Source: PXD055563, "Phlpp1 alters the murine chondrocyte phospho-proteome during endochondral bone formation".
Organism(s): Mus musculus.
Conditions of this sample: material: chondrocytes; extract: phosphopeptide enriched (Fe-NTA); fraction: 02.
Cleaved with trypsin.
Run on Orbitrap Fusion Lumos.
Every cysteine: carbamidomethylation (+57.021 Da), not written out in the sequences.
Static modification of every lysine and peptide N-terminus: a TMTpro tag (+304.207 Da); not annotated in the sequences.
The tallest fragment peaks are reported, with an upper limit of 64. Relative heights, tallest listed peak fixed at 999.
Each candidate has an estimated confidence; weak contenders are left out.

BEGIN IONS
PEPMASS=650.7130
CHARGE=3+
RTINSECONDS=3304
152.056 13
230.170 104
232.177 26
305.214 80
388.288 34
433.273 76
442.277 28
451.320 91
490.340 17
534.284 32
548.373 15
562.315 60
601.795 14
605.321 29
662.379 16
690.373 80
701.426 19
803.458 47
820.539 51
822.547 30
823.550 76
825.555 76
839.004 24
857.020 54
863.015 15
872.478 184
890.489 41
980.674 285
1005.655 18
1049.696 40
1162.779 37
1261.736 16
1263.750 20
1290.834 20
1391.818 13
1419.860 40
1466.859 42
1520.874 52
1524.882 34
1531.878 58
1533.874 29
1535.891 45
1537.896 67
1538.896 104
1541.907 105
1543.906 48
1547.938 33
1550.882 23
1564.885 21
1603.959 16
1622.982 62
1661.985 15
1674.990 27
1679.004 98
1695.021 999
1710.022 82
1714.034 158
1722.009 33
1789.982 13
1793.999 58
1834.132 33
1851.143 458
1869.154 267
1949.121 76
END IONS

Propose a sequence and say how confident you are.
QEQLS(ph)PKK [high]

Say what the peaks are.
980.674 → y3+
872.478 → b5-H3PO4+
451.320 → y1+
305.214 → tag ion
690.373 → b3+
433.273 → b1+
562.315 → b2+
803.458 → b4+
1049.696 → y4-H3PO4+
1162.779 → y5-H3PO4+
1290.834 → y6-H3PO4+
701.426 → b7-H3PO4++
662.379 → a3+

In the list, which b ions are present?
b1, b2, b3 and b4.

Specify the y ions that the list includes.
y1 and y3.